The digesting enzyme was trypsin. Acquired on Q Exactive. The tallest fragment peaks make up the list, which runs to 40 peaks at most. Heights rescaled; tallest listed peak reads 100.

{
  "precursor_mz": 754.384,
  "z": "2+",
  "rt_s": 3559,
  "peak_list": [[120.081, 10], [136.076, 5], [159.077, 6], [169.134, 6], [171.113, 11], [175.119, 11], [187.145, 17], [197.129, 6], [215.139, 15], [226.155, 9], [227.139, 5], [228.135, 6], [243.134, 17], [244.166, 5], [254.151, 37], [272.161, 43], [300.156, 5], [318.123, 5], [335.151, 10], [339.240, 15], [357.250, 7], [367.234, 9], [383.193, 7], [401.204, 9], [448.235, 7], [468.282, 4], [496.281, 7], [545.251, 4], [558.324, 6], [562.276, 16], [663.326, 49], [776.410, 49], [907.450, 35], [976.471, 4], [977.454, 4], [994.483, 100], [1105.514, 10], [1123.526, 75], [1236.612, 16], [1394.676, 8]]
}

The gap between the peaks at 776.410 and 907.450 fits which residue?
Peak-to-peak difference 131.040; matches methionine (M), residue mass 131.040.

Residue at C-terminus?
R, arginine.

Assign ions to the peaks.
ion	m/z
int GT	159.077
b2	171.113
y1	175.119
int TL-CO	187.145
int TL-H2O	197.129
int TL	215.139
int NL	228.135
int LE	243.134
a3	244.166
b3-H2O	254.151
b3	272.161
y2-NH3	318.123
y2	335.151
b4-H2O	367.234
int GTLE	401.204
y3	448.235
b5-H2O	496.281
y4-NH3	545.251
y4	562.276
y5	663.326
y6	776.410
y7	907.450
y8-H2O	976.471
y8-NH3	977.454
y8	994.483
y9-H2O	1105.514
y9	1123.526
y10	1236.612
y12	1394.676

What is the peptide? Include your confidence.
LGTLESMLTNLC[+57.0215]R
P(correct): 99%
Close rivals: -

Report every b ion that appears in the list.
b2 and b3.

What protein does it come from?
GTP-binding protein (MDCFG202_LOCUS475843, A0A9N8RM65, Gibberella zeae), residues 265 to 277 (other genes whose proteins hold it: 1).

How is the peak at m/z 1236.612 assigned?
The m/z 1236.612 peak is y10, meaning the last 10 residues (LESMLTNLCR), charge 1+.

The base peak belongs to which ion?
The ion y8 gives the peak at m/z 994.483; it corresponds to the last 8 residues (SMLTNLCR), charge 1+.